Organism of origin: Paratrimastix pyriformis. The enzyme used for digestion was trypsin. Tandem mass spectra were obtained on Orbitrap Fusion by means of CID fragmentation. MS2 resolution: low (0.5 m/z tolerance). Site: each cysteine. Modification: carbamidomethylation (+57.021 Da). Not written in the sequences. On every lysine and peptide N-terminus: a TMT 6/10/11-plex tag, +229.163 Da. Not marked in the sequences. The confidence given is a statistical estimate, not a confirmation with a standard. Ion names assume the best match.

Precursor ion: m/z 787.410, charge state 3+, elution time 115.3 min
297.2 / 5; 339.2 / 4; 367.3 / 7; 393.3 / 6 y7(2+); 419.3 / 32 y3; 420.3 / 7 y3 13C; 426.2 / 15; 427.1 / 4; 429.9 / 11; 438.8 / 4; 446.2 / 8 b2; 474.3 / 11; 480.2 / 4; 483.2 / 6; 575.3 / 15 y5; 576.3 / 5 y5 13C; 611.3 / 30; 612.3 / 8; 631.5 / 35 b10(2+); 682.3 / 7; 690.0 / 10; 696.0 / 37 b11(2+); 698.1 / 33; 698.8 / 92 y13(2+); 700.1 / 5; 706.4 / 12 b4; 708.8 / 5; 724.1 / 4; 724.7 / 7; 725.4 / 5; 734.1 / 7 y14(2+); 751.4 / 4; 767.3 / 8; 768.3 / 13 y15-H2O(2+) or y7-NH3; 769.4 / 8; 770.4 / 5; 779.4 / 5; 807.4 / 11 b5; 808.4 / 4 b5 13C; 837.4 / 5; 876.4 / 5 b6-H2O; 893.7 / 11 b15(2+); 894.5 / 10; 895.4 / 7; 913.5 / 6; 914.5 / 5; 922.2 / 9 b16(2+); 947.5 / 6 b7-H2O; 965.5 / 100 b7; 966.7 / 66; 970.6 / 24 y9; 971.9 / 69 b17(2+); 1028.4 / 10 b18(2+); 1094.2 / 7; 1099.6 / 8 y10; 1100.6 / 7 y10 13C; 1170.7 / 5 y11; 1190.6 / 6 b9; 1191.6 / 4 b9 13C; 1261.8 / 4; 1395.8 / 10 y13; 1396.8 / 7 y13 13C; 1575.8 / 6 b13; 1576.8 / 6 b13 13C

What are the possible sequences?
  DTPYTSAPQAEGQPLGVLMR (confident)

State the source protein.
Mast cell surface antigen-1 (PAPYR_2747, A0ABQ8UVW8), residues 502 to 521.

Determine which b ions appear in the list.
b2, b4, b5, b7, b9, b10, b11, b13, b15, b16, b17 and b18.